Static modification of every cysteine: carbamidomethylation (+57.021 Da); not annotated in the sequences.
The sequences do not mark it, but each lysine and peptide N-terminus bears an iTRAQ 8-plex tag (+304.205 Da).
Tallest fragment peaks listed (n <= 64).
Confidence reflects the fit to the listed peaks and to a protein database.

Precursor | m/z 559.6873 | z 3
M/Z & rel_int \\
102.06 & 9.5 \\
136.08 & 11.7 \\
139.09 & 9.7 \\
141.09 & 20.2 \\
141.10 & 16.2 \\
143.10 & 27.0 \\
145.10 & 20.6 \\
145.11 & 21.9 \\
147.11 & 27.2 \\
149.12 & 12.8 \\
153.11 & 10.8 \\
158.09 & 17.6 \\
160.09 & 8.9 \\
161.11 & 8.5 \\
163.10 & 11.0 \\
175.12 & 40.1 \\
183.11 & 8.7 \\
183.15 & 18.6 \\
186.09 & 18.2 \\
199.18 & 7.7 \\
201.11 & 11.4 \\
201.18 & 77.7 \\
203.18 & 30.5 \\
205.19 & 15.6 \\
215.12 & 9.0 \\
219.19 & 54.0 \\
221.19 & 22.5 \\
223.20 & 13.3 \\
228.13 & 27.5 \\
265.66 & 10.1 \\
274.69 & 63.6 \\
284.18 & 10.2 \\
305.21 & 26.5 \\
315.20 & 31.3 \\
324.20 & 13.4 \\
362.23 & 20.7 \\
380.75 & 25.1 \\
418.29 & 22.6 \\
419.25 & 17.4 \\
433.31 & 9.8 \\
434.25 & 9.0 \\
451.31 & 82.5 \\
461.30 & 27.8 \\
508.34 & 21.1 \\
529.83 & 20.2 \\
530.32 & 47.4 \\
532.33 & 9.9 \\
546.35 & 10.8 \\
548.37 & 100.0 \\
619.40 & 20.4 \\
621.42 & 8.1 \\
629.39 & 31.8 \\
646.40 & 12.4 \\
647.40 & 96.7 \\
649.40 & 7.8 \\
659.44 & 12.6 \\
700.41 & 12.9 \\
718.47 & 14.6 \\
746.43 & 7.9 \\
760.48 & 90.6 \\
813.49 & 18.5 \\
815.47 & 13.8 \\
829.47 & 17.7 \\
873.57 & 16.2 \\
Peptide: GVSVLLNAAPK
Match probability: 99%
Modifications: only the fixed ones
Chemical formula: C62[13C]14H133N19[15N]2O20
Precursor mass error: -2.7 ppm
Matched intensity: 41%
From protein: Probable glycosyl transferase (MAE_59160, B0JJ30)
Residues: 223-233
Protein's organism: Microcystis aeruginosa
Observed mass: 1676.040 Da
Residues the ladder does not order: S3-V4, N7-A8
Explained peaks:
| m/z | ion |
|---|---|
| 274.69 | y2++ |
| 305.21 | whole tag |
| 362.23 | b1+ |
| 433.31 | a2+ |
| 451.31 | y1+ |
| 461.30 | b2+ |
| 530.32 | b3-H2O+ |
| 548.37 | y2+ |
| 619.40 | y3+ |
| 629.39 | b4-H2O+ |
| 647.40 | b4+ |
| 760.48 | b5+ |
| 873.57 | b6+ |

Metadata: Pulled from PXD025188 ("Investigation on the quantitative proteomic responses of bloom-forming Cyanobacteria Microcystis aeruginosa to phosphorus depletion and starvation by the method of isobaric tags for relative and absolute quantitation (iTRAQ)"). The sample is from Microcystis aeruginosa. The enzyme used for digestion was trypsin. Spectra from Q Exactive HF, fragmentation method HCD.